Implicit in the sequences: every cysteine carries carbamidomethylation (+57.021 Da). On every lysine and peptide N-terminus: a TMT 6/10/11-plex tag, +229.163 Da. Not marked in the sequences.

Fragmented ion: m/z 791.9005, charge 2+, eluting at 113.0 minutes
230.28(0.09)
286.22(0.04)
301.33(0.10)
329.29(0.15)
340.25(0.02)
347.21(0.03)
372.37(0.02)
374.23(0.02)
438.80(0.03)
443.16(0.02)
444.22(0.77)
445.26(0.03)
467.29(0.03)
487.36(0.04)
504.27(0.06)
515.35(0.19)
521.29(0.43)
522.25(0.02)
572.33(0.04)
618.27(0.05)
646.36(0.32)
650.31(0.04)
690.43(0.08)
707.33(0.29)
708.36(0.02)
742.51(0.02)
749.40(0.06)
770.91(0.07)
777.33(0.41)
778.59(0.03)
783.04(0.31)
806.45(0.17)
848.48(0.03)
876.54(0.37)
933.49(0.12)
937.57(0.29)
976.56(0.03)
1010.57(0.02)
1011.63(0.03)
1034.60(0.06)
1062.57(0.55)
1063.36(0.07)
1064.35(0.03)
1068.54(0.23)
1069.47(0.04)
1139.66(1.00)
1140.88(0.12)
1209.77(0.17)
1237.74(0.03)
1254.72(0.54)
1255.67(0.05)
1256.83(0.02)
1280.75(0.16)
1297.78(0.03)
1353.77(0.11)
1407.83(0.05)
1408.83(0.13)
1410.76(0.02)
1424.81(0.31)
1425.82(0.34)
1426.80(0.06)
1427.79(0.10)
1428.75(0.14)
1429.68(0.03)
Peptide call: VDAMMVGEFAQR
Match confidence: almost certain, 99%
Lower-ranked matches: -
Modified residues: only the fixed ones | Formula: C65[13C]4H112N17[15N]O20S2 | Theoretical neutral mass: 1581.7846 Da | Precursor mass error: +1.2 ppm | Matched intensity: 79% | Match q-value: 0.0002 | Protein match: Histidine kinase (PAPYR_703, A0ABQ8UZ95) | Protein positions: 420-431 | Neutral mass: 1581.786 Da
Assignments: 286.22 [y2-NH3], 301.33 [a1], 329.29 [b1], 374.23 [y3], 444.22 [b2], 445.26 [b2 M+1], 487.36 [a3], 504.27 [y4-NH3], 515.35 [b3], 521.29 [y4], 522.25 [y4 M+1], 618.27 [a4], 646.36 [b4], 650.31 [y5], 690.43 [y6-NH3], 707.33 [y6], 708.36 [y6 M+1], 749.40 [a5], 777.33 [b5], 783.04 [prec-H2O^2], 806.45 [y7], 848.48 [a6], 876.54 [b6], 933.49 [b7], 937.57 [y8], 1034.60 [a8], 1062.57 [b8], 1068.54 [y9], 1069.47 [y9 M+1], 1139.66 [y10], 1209.77 [b9], 1254.72 [y11], 1255.67 [y11 M+1], 1280.75 [b10], 1408.83 [b11]

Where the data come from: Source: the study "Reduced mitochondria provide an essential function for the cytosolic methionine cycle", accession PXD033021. The sample derives from Paratrimastix pyriformis. The sample: material: cells; tmt channels: differential centrifugation subcellular fractions (LOPIT). Peptides were produced with trypsin as the protease. Peptides were fragmented with CID and the spectra were recorded on Orbitrap Fusion. Fragment masses are of low resolution, good to about 0.5 m/z.